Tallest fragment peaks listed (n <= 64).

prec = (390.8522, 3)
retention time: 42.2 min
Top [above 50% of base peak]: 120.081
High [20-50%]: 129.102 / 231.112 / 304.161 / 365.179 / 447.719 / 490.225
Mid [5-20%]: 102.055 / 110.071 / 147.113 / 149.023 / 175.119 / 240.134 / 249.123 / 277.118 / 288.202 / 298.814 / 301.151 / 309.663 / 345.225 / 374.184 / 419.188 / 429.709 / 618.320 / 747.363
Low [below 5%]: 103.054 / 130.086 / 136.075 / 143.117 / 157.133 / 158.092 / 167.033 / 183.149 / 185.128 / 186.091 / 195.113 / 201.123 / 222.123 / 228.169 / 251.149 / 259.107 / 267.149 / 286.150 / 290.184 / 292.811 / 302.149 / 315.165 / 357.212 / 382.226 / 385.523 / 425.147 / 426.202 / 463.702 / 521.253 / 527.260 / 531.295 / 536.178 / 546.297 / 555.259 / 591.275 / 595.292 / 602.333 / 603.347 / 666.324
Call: EFFEKADER
Match confidence: 99%
Modifications: none
Monoisotopic mass: 1169.5353 Da
Share of listed intensity explained: 61%
Backbone bonds with an ion: 8 of 8
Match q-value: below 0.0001
Neutral mass: 1169.535 Da
Peaks accounted for:
- 102.055: a1
- 120.081: imm. F
- 158.092: y1-NH3
- 175.119: y1
- 249.123: a2
- 259.107: b2-H2O
- 277.118: b2
- 286.150: y2-H2O
- 298.814: y7+++
- 301.151: y5-NH3++
- 304.161: y2
- 309.663: y5++
- 315.165: int. KAD
- 365.179: y6-H2O++
- 374.184: y6++
- 419.188: y3
- 447.719: y7++
- 490.225: y4
- 521.253: y8++
- 618.320: y5
- 747.363: y6

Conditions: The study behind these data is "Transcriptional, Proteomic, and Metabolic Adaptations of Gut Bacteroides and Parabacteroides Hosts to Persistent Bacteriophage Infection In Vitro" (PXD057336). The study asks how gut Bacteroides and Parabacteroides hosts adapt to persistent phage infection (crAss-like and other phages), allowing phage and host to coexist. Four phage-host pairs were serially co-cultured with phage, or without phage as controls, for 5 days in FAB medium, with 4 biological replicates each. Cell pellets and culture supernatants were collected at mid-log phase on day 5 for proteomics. The digest was prepared with trypsin. The peptide ions were fragmented by HCD; the mass spectrometer was Orbitrap Exploris 480.